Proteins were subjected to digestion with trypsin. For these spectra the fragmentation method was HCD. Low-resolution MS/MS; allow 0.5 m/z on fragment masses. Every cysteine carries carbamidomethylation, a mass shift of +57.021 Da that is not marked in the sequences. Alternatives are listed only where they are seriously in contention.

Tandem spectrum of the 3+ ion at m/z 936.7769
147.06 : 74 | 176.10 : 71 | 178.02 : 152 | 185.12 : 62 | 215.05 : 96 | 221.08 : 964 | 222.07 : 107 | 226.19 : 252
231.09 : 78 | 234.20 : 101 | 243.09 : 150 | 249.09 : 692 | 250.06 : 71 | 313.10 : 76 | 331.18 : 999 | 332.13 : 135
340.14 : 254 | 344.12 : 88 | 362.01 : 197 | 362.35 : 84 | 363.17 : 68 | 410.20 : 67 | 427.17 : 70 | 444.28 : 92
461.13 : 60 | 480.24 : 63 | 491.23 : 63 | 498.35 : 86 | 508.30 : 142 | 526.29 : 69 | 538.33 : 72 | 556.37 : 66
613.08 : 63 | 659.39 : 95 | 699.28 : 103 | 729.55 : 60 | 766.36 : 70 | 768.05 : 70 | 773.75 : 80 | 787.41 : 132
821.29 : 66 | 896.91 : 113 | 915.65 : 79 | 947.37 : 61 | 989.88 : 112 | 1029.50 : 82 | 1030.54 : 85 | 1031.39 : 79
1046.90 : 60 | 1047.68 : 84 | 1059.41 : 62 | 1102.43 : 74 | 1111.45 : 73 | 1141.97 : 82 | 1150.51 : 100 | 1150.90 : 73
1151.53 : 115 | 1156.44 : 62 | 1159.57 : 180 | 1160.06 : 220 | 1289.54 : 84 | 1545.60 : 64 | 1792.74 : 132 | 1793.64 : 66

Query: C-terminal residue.
That is lysine (K).

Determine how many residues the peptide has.
Residue count: 25.

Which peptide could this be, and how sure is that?
TFLEPQNSVSSEETDDNKQNTLPSK (high, 99%)

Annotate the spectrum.
147.06 → y1
221.08 → a2
231.09 → b2-H2O
234.20 → y2
249.09 → b2
313.10 → y3-H2O
331.18 → y3
344.12 → b3-H2O
427.17 → y4-NH3
444.28 → y4
491.23 → b4
659.39 → y6
699.28 → b6-NH3
766.36 → b14-H2O^2
787.41 → y7
896.91 → y16^2
915.65 → y8
947.37 → b17^2
989.88 → y18^2
1029.50 → y9
1046.90 → y19^2
1150.51 → y21-H2O^2
1159.57 → y21^2
1792.74 → y16
1793.64 → y16+i

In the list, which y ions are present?
y1, y2, y3, y4, y6, y7, y8, y9, y16, y18, y19 and y21.

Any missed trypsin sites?
1 skipped, after K18.